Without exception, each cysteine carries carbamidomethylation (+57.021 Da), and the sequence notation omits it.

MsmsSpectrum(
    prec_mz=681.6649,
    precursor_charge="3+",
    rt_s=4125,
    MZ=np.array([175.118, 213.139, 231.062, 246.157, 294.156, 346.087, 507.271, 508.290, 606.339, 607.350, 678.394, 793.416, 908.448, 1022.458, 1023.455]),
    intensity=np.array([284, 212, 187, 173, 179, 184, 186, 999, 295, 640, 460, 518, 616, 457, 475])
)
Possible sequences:
#1 VGHVNVADDDLDDAVYVAR, almost certain, 99%
PTMs: none
Formula: C87H135N25O32
Monoisotopic mass: 2041.9705 Da
Mass error: +1.2 ppm
Intensity explained: 96%
Cleavages seen: 11 of 18
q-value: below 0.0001
Interpreted peaks: y1 +R 175.118, y2 +A 246.157, y4 +YV 508.290, y5 +V 607.350, y6 +A 678.394, y7 +D 793.416, y8 +D 908.448, b3 +VGH 294.156, b5 +VN 507.271, b6 +V 606.339, b10 1022.458, int. DD 231.062, int. DDD 346.087, b10 M+1 1023.455

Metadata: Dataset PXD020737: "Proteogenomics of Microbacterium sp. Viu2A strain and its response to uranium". The sample originates from Microbacterium sp. Conditions of this sample: strain: Viu2A. The sample was digested using trypsin. The mass spectrometer was Q Exactive HF.